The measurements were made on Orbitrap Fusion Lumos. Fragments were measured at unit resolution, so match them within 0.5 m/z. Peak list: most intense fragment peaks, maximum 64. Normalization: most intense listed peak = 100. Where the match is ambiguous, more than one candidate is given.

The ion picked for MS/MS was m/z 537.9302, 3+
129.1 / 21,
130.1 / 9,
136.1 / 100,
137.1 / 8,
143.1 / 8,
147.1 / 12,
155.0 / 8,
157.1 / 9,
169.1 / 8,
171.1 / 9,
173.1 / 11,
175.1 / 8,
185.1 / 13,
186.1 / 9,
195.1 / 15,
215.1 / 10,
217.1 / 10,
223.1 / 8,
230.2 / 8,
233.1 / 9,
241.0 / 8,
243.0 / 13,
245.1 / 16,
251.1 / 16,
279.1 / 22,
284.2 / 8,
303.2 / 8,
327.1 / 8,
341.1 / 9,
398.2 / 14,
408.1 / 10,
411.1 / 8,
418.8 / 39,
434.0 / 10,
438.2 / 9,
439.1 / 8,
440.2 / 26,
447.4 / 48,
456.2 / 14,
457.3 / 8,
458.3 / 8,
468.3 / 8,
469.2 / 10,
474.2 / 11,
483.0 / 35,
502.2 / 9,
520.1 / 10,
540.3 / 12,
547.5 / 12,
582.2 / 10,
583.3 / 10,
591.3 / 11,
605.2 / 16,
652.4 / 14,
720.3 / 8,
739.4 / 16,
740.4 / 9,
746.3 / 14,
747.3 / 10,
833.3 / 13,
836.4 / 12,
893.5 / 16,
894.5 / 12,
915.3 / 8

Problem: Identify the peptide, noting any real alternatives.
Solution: (-17.03)-QEYDEAGPSIVHRK
Est. probability: 99%

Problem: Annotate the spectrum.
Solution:
147.1	y1
303.2	y2
440.2	y3
652.4	y5
739.4	y6
836.4	y7
418.8	y7++
893.5	y8
447.4	y8++
483.0	y9++
547.5	y10++
241.0	b2
223.1	b2-H2O
136.1	Y immonium
740.4	y6 13C
894.5	y8 13C

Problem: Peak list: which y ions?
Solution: y1, y2, y3, y5, y6, y7, y8, y9 and y10.

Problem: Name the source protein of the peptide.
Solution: Actin, alpha skeletal muscle (Acta1, P68136), residues 362 to 375; number of other genes with the same peptide: 2.